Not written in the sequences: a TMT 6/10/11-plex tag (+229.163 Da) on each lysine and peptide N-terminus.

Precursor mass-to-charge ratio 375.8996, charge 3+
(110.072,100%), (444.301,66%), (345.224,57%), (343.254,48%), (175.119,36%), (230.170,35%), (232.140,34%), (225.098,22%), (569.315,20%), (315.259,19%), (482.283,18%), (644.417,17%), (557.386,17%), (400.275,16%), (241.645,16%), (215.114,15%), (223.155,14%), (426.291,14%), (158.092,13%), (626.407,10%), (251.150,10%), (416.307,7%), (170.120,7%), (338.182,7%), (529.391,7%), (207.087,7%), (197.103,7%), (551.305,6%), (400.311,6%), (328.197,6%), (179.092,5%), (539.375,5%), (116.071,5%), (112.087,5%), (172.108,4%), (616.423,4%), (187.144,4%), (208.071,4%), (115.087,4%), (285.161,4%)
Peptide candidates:
1. ITISHIGR (99%)
Error: -8.8 ppm | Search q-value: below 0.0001 | Taxon: Equus caballus | Observed mass: 1124.677 Da | Order not fixed by the main ion series: none
Ion assignments: {"175.119": "y1", "232.140": "y2", "345.224": "y3", "482.283": "y4", "241.645": "y4^2", "569.315": "y5", "285.161": "y5^2", "343.254": "b1", "444.301": "b2", "557.386": "b3", "644.417": "b4", "158.092": "y1-NH3", "215.114": "y2-NH3", "328.197": "y3-NH3", "551.305": "y5-H2O", "426.291": "b2-H2O", "539.375": "b3-H2O", "626.407": "b4-H2O", "315.259": "a1", "416.307": "a2", "529.391": "a3", "616.423": "a4", "197.103": "int SH-CO", "207.087": "int SH-H2O", "223.155": "int HI-CO", "225.098": "int SH", "251.150": "int HI", "338.182": "int ISH", "110.072": "imm H", "112.087": "imm R-NH3", "230.170": "whole tag"}

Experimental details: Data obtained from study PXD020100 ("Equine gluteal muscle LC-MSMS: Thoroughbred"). The material is from Equus caballus. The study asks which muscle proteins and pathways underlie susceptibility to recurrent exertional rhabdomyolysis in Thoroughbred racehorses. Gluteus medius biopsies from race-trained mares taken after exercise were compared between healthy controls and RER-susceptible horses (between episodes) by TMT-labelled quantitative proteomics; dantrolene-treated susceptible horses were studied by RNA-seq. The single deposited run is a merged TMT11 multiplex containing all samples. Conditions of this sample: strain: Thoroughbred; material: gluteus medius muscle; mixed groups: 5 RER-susceptible and 5 control horses in one TMT11 multiplex. Protein digestion was performed with trypsin. MS used: Q Exactive HF.